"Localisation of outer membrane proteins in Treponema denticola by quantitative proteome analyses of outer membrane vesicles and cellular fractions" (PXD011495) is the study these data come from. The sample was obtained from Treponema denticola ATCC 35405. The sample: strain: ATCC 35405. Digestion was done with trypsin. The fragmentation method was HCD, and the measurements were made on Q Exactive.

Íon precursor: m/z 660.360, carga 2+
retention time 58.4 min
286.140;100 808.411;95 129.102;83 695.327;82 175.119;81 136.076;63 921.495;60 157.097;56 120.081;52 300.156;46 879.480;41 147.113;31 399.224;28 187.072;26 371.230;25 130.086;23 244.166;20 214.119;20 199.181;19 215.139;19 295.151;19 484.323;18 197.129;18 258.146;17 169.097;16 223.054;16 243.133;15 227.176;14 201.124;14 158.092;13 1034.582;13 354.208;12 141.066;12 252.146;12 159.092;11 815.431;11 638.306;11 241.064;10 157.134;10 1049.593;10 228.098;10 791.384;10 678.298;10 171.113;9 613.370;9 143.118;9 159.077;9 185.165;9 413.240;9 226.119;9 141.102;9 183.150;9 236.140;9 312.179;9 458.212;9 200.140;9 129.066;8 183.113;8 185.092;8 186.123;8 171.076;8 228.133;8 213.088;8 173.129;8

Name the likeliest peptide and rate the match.
VGEIIIGYYHR
Estimated confidence: 99%
Alternative assignments: -

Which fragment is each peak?
y1 (175.119) | y2 (312.179) | y4 (638.306) | y5 (695.327) | y6 (808.411) | y7 (921.495) | y8 (1034.582) | b2 (157.097) | b3 (286.140) | b4 (399.224) | y1-NH3 (158.092) | y2-NH3 (295.151) | y3-NH3 (458.212) | y5-NH3 (678.298) | y6-NH3 (791.384) | a2 (129.102) | a3 (258.146) | a4 (371.230) | internal-IG-CO (143.118) | internal-GE-CO (159.077) | internal-IG (171.113) | internal-GE (187.072) | internal-II-CO (199.181) | internal-EI-CO (215.139) | internal-II (227.176) | internal-EI (243.133) | internal-GEI (300.156) | internal-GEII (413.240) | immonium Y (136.076)